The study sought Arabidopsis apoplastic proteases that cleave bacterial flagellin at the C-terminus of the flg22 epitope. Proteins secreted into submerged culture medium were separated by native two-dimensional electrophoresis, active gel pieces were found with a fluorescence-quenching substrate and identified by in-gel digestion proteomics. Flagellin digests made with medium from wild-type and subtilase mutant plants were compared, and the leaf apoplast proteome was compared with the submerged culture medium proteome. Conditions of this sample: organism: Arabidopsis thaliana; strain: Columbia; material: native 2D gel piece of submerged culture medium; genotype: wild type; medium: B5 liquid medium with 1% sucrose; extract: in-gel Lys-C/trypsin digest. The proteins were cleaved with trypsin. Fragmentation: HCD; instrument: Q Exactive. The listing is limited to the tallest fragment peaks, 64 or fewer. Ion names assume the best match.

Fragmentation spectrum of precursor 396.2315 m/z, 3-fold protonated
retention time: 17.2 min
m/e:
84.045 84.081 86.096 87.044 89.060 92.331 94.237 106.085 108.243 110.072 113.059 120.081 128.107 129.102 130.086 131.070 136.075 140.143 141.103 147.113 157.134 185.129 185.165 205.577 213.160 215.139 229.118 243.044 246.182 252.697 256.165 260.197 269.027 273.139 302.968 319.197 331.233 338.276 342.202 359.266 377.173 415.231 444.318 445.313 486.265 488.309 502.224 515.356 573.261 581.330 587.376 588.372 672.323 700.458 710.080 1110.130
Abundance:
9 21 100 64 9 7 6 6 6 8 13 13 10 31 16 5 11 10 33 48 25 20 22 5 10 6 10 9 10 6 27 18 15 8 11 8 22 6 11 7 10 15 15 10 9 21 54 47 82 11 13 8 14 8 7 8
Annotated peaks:
84.045	Imm-E-H2O
84.081	Imm-K-NH3
86.096	Imm-L/I
129.102	y1-H2O
130.086	y1-NH3
147.113	y1
157.134	internal AL-CO
185.129	internal AL
256.165	internal ALA
260.197	y2
331.233	y3
444.318	y4
502.224	b4
515.356	y5
573.261	b5
672.323	b6
Assignment: TREDAVALALK
Assignment confidence: 75%
Competing matches: TREDAVAIALK (25%)
These differ only by I and L, which have the same mass.